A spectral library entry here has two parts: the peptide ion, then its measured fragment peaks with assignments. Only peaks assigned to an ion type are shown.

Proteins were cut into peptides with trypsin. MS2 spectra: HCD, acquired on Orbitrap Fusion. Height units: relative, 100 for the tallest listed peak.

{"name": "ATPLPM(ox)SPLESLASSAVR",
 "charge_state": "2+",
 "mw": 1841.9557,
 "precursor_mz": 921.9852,
 "x": [175.1189,183.1492,211.1439,245.0954,252.1343,270.1437,332.1273,455.2330,519.2872,590.3260,599.8245,608.8251,698.8749,703.4091,721.8693,730.8741,790.4414,919.4821,1129.6178,1216.6500,1299.6846,1363.6836,1396.7404,1460.7406],
 "I": [6.27,24.63,5.57,28.81,23.29,7.26,21.37,8.94,7.72,11.69,12.09,4.69,13.39,6.98,8.00,100.00,16.08,15.42,61.87,54.59,8.04,5.08,64.99,46.88],
 "assignment": ["y1","PL-28 internal","PL internal","PM(ox) internal","b3-18","b3","PM(ox)S internal","PLPM(ox) internal","y5","y6","y12-18^2","y12^2","y14-64^2","y7","y14-18^2","y14^2","y8","y9","y11","y12","y13-64","y13","y14-64","y14"]}
Confidence: 0.99

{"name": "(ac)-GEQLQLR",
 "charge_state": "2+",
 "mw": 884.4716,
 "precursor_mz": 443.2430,
 "x": [100.0395,101.0711,102.0551,158.0924,175.1190,214.1550,229.0820,240.0980,242.1501,258.1086,271.1765,288.2033,339.1300,357.1405,398.2508,399.2350,416.2617,512.3193,529.3456,640.3779,657.4037,768.4352],
 "I": [43.87,18.14,76.95,22.69,87.60,9.30,44.60,42.92,19.62,12.35,21.12,61.82,5.10,13.40,10.22,32.01,80.57,5.96,100.00,38.43,49.37,5.27],
 "assignment": ["b1","immonium Q","immonium E","y1-17","y1","QL-28 internal","b2","EQ-18 internal","QL internal","EQ internal","y2-17","y2","b3-18","b3","y3-18","y3-17","y3","y4-17","y4","y5-17","y5","y6-18"]}
Confidence: 0.99

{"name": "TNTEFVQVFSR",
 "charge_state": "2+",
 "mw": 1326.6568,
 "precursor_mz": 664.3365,
 "x": [120.0808,175.1190,188.1030,198.0872,199.0710,213.0868,216.0980,228.1346,231.0975,262.1508,299.1356,317.1461,360.1544,375.2027,378.1664,409.2198,508.2883,619.3201,636.3469,735.4151,882.4833,993.5181,1011.5258,1112.5734],
 "I": [14.76,24.01,10.13,10.42,9.21,9.41,61.04,8.39,13.26,11.96,18.97,15.86,7.20,8.01,8.51,24.44,28.49,10.34,65.87,75.59,100.00,7.62,52.39,59.03],
 "assignment": ["immonium F","y1","a2","b2-18","b2-17","TE-18 internal","b2","VQ internal","TE internal","y2","b3-18","b3","TEF-18 internal","FVQ internal","TEF internal","y3","y4","y5-17","y5","y6","y7","y8-18","y8","y9"]}
Confidence: 0.99